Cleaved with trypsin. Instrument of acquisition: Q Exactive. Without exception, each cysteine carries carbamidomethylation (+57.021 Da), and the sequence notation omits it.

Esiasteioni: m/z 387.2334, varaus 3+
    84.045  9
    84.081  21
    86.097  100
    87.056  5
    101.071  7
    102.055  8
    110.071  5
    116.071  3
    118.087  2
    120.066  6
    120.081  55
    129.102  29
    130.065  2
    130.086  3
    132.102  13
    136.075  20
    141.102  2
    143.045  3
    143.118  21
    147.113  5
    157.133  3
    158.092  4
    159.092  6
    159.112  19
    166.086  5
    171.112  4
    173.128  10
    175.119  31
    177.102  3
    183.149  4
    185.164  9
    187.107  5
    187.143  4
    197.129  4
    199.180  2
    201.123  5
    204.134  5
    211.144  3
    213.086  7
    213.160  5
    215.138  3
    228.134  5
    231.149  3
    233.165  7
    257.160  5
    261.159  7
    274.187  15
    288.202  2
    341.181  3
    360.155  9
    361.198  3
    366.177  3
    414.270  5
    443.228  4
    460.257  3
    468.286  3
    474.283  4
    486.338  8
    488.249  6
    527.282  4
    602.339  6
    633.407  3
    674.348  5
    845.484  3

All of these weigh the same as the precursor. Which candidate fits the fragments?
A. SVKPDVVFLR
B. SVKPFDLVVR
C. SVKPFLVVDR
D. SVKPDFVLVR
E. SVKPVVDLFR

Pick D, SVKPDFVLVR. b and y ions matched in the spectrum: 6 for A, 6 for B, 3 for C, 8 for D and 3 for E.

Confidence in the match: near certain
Ion assignments: 86.097 L/I immonium | 120.081 F immonium | 175.119 y1 | 84.081 K-NH3 immonium | 159.112 a2 | 274.187 y2 | 185.164 internal VL-CO | 360.155 internal PDF | 486.338 y4 | 213.086 internal PD | 488.249 internal KPDF | 213.160 internal VL | 674.348 b6 | 257.160 y2-NH3 | 187.107 b2 | 158.092 y1-NH3 | 527.282 b5 | 845.484 y7 | 341.181 internal KPD | 633.407 y5